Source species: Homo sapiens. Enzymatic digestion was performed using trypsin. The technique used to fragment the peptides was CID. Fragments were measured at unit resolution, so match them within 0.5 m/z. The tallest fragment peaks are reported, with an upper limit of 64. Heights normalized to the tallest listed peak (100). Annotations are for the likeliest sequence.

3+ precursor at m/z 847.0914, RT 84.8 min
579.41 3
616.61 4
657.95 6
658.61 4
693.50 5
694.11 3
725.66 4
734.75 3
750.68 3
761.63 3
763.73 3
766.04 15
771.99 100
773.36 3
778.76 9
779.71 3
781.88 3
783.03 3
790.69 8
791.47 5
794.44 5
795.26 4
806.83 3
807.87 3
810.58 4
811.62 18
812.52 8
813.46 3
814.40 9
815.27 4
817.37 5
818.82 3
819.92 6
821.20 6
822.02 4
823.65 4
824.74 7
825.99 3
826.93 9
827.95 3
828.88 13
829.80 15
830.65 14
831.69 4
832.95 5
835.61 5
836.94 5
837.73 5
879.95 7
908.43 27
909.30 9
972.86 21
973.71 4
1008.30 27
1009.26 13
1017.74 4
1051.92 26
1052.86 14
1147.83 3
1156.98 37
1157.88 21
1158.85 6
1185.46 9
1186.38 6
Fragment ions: 773.36: y6, 778.76: y15²⁺, 828.88: y16²⁺, 908.43: y18²⁺, 972.86: y19²⁺, 1008.30: y20²⁺, 1051.92: y21²⁺, 1156.98: y23²⁺, 1185.46: y24²⁺
Suggested sequence: (cam)-LGPLSAEGTTGLAPAGQTSEESRPR
Confidence in the match: 35%